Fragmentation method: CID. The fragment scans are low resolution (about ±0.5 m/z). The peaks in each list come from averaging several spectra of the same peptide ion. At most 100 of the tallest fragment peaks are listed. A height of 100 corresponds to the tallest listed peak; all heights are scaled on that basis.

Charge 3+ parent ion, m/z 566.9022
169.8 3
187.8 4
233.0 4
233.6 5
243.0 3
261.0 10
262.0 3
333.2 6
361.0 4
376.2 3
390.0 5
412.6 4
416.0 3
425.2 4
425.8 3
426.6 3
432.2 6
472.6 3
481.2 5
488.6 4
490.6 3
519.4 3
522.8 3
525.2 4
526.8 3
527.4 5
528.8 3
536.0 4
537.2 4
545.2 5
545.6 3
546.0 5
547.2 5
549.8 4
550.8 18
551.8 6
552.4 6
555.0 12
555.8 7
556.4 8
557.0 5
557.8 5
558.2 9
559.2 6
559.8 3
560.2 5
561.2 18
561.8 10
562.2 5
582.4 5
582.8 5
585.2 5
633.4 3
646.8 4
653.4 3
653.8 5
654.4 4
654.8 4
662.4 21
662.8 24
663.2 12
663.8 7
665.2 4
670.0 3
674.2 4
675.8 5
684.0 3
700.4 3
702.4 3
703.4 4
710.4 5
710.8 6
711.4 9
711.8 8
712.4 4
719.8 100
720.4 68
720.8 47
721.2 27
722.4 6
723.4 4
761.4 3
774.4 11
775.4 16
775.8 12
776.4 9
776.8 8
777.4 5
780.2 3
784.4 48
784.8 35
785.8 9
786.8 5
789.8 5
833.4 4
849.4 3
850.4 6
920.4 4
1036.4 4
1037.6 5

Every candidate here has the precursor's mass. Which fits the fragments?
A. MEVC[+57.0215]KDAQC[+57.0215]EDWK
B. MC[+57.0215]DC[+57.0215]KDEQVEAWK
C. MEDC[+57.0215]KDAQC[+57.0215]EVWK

Candidate C. The counts of b and y ions that match are 8 for A, 5 for B and 21 for C.

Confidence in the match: firm, 99%
Assignments: 719.8 is y11 2+, 784.4 is y12 2+, 721.2 is y5, 662.4 is y10 2+, 561.2 is y4, 775.4 is y12-H2O 2+, 261.0 is b2, 432.2 is y3, 333.2 is y2, 233.0 is a2, 920.4 is y7, 536.0 is b4, 243.0 is b2-H2O, 849.4 is y6